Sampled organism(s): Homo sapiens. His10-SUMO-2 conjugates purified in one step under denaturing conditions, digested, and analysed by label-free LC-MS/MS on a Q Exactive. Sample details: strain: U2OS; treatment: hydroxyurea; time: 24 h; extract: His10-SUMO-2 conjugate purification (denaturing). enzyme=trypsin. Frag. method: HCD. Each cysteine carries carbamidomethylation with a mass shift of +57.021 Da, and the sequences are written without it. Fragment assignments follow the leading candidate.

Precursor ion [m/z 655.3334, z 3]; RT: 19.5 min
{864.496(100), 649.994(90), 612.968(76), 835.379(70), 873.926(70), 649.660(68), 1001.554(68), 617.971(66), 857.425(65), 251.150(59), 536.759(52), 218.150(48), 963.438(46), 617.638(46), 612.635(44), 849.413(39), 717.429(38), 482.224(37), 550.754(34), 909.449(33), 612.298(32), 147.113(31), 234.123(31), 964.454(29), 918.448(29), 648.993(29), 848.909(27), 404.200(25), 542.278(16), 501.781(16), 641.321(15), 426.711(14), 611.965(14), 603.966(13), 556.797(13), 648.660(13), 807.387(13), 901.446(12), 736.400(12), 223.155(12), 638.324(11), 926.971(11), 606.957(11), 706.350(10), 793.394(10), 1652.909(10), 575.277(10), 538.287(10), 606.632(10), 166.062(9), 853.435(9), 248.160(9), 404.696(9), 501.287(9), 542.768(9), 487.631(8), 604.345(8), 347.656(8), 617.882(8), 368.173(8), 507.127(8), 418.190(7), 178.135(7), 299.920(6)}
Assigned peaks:
147.113 → y1 +K
218.150 → y2 +A
604.345 → y5 +RTE
717.429 → y6 +L
864.496 → y7 +F
1001.554 → y8 +H
501.287 → y8^2
857.425 → y13^2
617.638 → y14^3 +H
251.150 → b2 +LH
538.287 → b4 +MR
835.379 → b6 +CH
418.190 → b6^2
963.438 → b7 +Q
482.224 → b7^2
550.754 → b8^2 +H
873.926 → b13^2
909.449 → b14^2 +A
556.797 → y9-17^2
848.909 → y13-17^2
223.155 → a2
807.387 → a6
649.660 → precursor-17^3
617.971 → y14^3 M+1
649.994 → precursor-17^3 M+1
849.413 → y13-17^2 M+1
Peptide: LHMRCHQHFLRTEAK
Assignment confidence: 99%
Mods: only the fixed ones
Chemical formula: C84H134N30O21S2
Precursor error: +0.1 ppm
Bond coverage: 10 of 14
Protein match: Zinc finger protein 827 (ZNF827, Q17R98)
Protein positions: 450-464
Precursor neutral mass: 1962.978 Da